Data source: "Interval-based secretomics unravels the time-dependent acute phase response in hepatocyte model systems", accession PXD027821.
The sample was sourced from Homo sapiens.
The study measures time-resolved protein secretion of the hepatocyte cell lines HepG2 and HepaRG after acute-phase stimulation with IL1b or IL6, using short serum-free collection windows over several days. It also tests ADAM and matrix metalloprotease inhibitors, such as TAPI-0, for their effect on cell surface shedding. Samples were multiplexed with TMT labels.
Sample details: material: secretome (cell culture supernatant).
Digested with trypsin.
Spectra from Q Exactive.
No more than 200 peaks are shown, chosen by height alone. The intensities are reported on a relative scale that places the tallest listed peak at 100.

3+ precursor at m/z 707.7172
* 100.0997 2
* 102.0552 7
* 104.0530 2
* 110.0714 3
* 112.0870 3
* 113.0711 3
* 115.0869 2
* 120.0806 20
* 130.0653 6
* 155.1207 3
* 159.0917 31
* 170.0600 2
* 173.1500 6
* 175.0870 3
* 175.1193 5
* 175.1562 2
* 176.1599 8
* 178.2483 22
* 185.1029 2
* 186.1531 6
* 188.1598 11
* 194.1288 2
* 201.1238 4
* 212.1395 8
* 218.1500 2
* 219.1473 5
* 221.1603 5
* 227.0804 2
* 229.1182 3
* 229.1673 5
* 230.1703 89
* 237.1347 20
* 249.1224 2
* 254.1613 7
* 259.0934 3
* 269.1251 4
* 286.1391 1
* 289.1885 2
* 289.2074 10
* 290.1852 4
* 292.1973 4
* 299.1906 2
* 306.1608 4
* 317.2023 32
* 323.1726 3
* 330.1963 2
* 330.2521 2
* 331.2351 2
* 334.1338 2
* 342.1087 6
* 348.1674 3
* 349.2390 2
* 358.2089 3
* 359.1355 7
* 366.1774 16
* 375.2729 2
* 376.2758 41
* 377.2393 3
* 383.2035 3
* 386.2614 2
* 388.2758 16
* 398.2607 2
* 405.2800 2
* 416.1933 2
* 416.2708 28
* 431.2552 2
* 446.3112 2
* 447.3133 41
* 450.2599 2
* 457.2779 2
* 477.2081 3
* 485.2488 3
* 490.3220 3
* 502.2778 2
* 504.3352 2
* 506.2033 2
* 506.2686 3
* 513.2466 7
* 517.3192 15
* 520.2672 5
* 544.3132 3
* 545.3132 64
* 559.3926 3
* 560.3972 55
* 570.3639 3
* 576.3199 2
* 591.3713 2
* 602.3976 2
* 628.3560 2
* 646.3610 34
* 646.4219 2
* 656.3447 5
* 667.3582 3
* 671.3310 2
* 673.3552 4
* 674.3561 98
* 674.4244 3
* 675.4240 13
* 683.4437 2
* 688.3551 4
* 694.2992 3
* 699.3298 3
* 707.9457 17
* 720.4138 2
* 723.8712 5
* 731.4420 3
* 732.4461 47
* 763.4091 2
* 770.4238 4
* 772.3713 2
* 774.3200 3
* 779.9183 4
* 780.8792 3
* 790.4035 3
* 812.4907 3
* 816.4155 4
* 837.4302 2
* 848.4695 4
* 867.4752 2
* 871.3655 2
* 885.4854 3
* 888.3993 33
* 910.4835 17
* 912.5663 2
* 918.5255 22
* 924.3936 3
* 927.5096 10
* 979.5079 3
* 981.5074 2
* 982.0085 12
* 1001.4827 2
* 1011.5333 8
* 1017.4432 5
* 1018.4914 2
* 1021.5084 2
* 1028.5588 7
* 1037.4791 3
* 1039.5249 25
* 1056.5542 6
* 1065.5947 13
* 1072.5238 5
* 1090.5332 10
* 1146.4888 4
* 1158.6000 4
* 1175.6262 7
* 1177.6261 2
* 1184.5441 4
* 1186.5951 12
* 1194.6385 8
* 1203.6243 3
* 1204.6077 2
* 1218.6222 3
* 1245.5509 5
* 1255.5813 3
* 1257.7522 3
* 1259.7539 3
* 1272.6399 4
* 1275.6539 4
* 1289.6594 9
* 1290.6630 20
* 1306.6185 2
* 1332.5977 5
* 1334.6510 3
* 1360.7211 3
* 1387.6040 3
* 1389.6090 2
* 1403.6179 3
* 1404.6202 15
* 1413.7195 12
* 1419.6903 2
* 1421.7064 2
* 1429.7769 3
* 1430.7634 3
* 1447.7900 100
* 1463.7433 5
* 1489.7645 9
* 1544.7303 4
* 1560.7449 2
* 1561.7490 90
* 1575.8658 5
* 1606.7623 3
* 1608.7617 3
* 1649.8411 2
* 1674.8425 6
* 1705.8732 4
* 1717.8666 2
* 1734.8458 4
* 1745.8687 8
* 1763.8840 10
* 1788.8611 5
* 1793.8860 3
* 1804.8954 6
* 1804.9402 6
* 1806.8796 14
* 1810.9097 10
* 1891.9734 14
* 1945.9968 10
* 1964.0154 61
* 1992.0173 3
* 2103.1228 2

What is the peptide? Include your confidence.
- [+229.1629]-SVEEPREFWGDIAK[+229.1629] | firm

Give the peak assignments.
[(102.06, "immonium E"), (112.09, "immonium R-NH3"), (120.08, "immonium F"), (159.09, "immonium W"), (201.12, "VE-CO internal"), (229.12, "VE internal"), (230.17, "cleaved tag"), (254.16, "PR internal"), (259.09, "EE internal"), (286.14, "GDI internal"), (289.21, "a1"), (317.20, "b1"), (358.21, "y5-NH3 2+"), (359.14, "WGD internal"), (376.28, "y1"), (383.20, "EPR internal"), (388.28, "a2"), (398.26, "b2-H2O"), (416.27, "b2"), (447.31, "y2"), (506.20, "FWGD internal"), (517.32, "a3"), (520.27, "b7-NH3 2+"), (545.31, "b3"), (560.40, "y3"), (646.36, "a4"), (656.34, "b4-H2O"), (667.36, "y9-NH3 2+"), (674.36, "b4"), (675.42, "y4"), (723.87, "b10 2+"), (732.45, "y5"), (772.37, "b11-H2O 2+"), (779.92, "y11-H2O 2+"), (910.48, "b6-NH3"), (918.53, "y6"), (927.51, "b6"), (1028.56, "a7"), (1039.52, "b7-NH3"), (1056.55, "b7"), (1065.59, "y7"), (1175.63, "a8"), (1186.60, "b8-NH3"), (1194.64, "y8"), (1203.62, "b8"), (1429.78, "y10-H2O"), (1430.76, "y10-NH3"), (1447.79, "y10"), (1544.73, "b11-NH3"), (1561.75, "b11"), (1674.84, "b12"), (1705.87, "y12"), (1717.87, "a13"), (1745.87, "b13"), (1804.94, "y13")]